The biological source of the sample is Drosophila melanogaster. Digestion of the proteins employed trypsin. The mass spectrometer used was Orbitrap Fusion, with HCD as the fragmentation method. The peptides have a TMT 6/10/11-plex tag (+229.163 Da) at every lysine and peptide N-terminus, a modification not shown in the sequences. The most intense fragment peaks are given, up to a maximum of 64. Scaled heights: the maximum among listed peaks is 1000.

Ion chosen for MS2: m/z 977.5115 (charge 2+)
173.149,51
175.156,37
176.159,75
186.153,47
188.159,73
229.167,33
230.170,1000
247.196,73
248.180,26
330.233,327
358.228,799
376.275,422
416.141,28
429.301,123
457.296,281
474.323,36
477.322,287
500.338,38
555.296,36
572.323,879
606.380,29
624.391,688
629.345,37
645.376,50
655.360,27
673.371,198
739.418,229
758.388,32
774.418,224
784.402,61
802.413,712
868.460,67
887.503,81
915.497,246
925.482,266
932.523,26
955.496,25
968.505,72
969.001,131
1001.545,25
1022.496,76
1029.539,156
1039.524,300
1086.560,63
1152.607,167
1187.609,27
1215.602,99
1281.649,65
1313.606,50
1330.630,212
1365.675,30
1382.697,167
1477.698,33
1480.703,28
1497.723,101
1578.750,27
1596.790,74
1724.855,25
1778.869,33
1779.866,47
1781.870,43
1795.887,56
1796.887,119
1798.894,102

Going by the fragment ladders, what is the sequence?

The 2+ precursor ion, m/z 977.5115, has neutral mass 1953.008 Da.

Here is the y series, read from the C-terminus and starting from water plus a proton (19.018):
y1 376.275: +357.257 = K(+229.16)
y2 477.322: +101.047 = T
y3 624.391: +147.069 = F
y4 739.418: +115.027 = D
y5 868.460: +129.042 = E
y6 925.482: +57.022 = G
y7 1039.524: +114.042 = N
y8 1152.607: +113.083 = L/I
y9 1281.649: +129.042 = E
y10 1382.697: +101.048 = T
y11 1497.723: +115.026 = D
y12 1596.790: +99.067 = V
From the last y ion up to MH+: 357.23 = Q with the terminal +229.16

With a proton (1.007) as the starting point, the b ladder from the N-terminus reads:
b1 358.228: +357.221 = Q with the terminal +229.16
b2 457.296: +99.068 = V
b3 572.323: +115.027 = D
b4 673.371: +101.048 = T
b5 802.413: +129.042 = E
b6 915.497: +113.084 = L/I
b7 1029.539: +114.042 = N
b8 1086.560: +57.021 = G
b9 1215.602: +129.042 = E
b10 1330.630: +115.028 = D
b11 1477.698: +147.068 = F
b12 1578.750: +101.052 = T
Step from the final b ion to the whole peptide (MH+ - H2O): 357.26 = K(+229.16)

The peptide QVDTEINGEDFTK is the match, with a theoretical mass of 1953.010 Da. The ladders do not distinguish L from I.

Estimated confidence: firm, 99%
Annotated peaks:
m/z 230.170: cleaved tag
m/z 330.233: a1
m/z 358.228: b1
m/z 376.275: y1
m/z 416.141: internal-NGED
m/z 429.301: a2
m/z 457.296: b2
m/z 477.322: y2
m/z 555.296: b3-NH3
m/z 572.323: b3
m/z 606.380: y3-H2O
m/z 624.391: y3
m/z 645.376: a4
m/z 655.360: b4-H2O
m/z 673.371: b4
m/z 739.418: y4
m/z 774.418: a5
m/z 784.402: b5-H2O
m/z 802.413: b5
m/z 868.460: y5
m/z 887.503: a6
m/z 915.497: b6
m/z 925.482: y6
m/z 968.505: parent-H2O(2+)
m/z 969.001: parent-NH3(2+)
m/z 1001.545: a7
m/z 1022.496: y7-NH3
m/z 1029.539: b7
m/z 1039.524: y7
m/z 1086.560: b8
m/z 1152.607: y8
m/z 1187.609: a9
m/z 1215.602: b9
m/z 1281.649: y9
m/z 1313.606: b10-NH3
m/z 1330.630: b10
m/z 1365.675: y10-NH3
m/z 1382.697: y10
m/z 1477.698: b11
m/z 1480.703: y11-NH3
m/z 1497.723: y11
m/z 1578.750: b12
m/z 1596.790: y12